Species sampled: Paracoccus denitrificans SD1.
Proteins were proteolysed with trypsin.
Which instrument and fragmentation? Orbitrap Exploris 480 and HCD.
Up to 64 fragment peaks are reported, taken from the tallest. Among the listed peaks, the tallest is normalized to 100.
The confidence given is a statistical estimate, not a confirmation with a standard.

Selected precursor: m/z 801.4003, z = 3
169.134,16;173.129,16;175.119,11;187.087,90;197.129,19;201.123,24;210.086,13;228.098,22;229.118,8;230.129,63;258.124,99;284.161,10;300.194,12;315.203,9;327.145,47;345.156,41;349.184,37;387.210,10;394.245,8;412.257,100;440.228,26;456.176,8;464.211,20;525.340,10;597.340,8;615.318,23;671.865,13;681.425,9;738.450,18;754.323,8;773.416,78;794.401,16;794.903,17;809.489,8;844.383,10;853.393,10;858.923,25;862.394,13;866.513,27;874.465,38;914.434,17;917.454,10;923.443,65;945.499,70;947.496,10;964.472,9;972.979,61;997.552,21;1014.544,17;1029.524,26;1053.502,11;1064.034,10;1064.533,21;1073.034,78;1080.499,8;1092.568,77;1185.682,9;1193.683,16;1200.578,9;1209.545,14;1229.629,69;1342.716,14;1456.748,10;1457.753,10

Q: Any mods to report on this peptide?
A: No modifications to list.

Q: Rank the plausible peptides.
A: {"AWSLVEEMNLHFATPLVDSSR": "very high, 99%"}

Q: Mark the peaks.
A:
175.119  y1 +R
349.184  y3 +SS
464.211  y4 +D
773.416  y7 +PLV
387.210  y7^2
874.465  y8 +T
945.499  y9 +A
1092.568  y10 +F
1229.629  y11 +H
615.318  y11^2
1342.716  y12 +L
671.865  y12^2
1456.748  y13 +N
794.401  y14^2 +M
858.923  y15^2 +E
923.443  y16^2 +E
972.979  y17^2 +V
1029.524  y18^2 +L
1073.034  y19^2 +S
258.124  b2 +AW
345.156  b3 +S
914.434  y16-H2O^2
964.472  y17-NH3^2
1064.034  y19-H2O^2
1064.533  y19-NH3^2
327.145  b3-H2O
440.228  b4-H2O
230.129  a2
173.129  SL-CO internal
201.123  SL internal
229.118  VE internal
300.194  SLV internal
794.903  y14^2 M+1
1457.753  y13 M+1
Another precursor seems to contribute: EGADTIAGFFAEPVMGAGGVIPPAK, charge 3, m/z 801.41; its peaks: y3 315.203, y4 412.257, y5 525.340, y7 681.425, y8 738.450, y9 809.489, b9 862.394, y10 866.513, y11 997.552, b11 1080.499, b12 1209.545